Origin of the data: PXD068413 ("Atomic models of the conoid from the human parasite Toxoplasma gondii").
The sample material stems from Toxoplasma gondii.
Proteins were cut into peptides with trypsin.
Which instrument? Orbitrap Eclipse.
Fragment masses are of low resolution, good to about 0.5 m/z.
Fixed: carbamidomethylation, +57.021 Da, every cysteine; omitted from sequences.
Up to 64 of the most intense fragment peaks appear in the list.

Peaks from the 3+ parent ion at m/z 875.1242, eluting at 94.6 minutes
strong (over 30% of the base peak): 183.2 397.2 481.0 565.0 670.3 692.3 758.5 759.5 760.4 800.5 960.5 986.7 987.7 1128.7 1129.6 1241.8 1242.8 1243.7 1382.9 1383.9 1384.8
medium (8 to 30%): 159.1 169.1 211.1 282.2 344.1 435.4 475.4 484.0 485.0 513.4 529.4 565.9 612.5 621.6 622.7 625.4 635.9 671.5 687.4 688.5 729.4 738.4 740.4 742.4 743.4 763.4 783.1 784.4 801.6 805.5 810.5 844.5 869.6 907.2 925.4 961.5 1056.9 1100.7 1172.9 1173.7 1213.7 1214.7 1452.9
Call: QRETGDICPALPLWLDPSVTGIGK
P(correct): 0.98
Next best: n/a
Mods: only the fixed ones | Formula: C116H187N31O36S | Theoretical neutral mass: 2622.3476 Da | Matched intensity: 56% | Protein's organism: Toxoplasma gondii
What each peak is: 159.1 = immonium W; 475.4 = y5; 481.0 = b8(2+); 529.4 = b9(2+); 565.0 = b10(2+); 621.6 = b11(2+); 670.3 = b12(2+) or b6-17; 687.4 = b6; 692.3 = y13(2+); 758.5 = y8; 759.5 = y8 iso1; 784.4 = y15(2+); 800.5 = b7; 810.5 = b14-18(2+); 869.6 = parent-18(3+); 960.5 = b8; 961.5 = b8 iso1; 986.7 = y10; 987.7 = y10 iso1; 1100.7 = a10; 1128.7 = b10; 1172.9 = y11; 1173.7 = y11 iso1; 1213.7 = a11; 1241.8 = b11; 1242.8 = b11 iso1; 1382.9 = y13; 1383.9 = y13 iso1